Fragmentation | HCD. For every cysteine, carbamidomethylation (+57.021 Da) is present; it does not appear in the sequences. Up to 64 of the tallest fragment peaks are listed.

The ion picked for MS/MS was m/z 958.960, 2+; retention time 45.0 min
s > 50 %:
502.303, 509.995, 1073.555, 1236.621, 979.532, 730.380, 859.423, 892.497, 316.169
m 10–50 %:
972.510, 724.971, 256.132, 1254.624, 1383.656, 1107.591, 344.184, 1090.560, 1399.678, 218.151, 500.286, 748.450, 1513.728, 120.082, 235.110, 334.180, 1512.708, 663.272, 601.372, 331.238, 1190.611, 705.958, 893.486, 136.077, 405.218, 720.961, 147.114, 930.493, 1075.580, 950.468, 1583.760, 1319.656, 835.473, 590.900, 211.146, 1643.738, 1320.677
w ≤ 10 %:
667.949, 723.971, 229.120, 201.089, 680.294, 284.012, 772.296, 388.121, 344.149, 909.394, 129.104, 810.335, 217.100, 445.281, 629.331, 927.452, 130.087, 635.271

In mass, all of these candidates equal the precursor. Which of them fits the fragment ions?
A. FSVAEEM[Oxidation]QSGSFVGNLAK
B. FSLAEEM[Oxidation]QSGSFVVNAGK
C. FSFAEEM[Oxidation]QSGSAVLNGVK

Best fit: A

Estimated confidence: high
Explained peaks:
120.082  imm(F)
129.104  y1-H2O
130.087  y1-NH3
147.114  y1
201.089  internal AE
217.100  b2-H2O
218.151  y2
235.110  b2
316.169  b3-H2O
331.238  y3
334.180  b3
405.218  b4
445.281  y4
502.303  y5
601.372  y6
748.450  y7
810.335  b7
835.473  y8
892.497  y9
979.532  y10
1090.560  y11-NH3
1107.591  y11
1236.621  y12-H2O
1254.624  y12
1383.656  y13
1512.708  y14
1583.760  y15